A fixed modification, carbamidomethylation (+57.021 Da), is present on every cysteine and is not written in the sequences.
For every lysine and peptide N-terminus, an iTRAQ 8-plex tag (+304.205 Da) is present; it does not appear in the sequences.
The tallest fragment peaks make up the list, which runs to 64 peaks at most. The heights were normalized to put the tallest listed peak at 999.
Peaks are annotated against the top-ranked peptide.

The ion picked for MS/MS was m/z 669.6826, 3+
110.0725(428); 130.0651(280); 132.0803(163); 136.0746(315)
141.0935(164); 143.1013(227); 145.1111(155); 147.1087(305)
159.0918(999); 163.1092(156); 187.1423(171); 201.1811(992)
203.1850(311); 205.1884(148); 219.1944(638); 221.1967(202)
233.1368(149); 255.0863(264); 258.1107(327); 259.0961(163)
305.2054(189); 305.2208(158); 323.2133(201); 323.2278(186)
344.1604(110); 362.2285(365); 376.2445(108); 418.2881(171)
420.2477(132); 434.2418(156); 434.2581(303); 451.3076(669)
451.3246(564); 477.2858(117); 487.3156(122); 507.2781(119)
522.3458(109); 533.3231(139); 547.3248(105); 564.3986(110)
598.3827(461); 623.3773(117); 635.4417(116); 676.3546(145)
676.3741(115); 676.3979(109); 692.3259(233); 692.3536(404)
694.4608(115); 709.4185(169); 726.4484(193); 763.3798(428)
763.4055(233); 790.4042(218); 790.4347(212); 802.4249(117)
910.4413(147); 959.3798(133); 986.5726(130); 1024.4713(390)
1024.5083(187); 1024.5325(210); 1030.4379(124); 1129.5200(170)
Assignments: {"451.3246": "y1", "598.3827": "y2", "726.4484": "y3", "362.2285": "b1", "692.3536": "b5", "763.3798": "b6", "910.4413": "b7", "1024.5083": "b8", "709.4185": "y3-17", "159.0918": "imm(W)"}
Candidates: {"GGSGEAFNWAQFK": 0.99}
Chemical formula: C78[13C]14H135N23[15N]2O25
Calculated mass: 2006.0471 Da
Matched intensity: 25%
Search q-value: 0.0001
Precursor neutral mass: 2006.026 Da
Order not shown by the fragments: G2-E5, W9-A10

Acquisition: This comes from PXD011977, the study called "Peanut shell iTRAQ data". This one is from Arachis hypogaea. Protein digestion was performed with trypsin. Note that the instrument was TripleTOF 5600.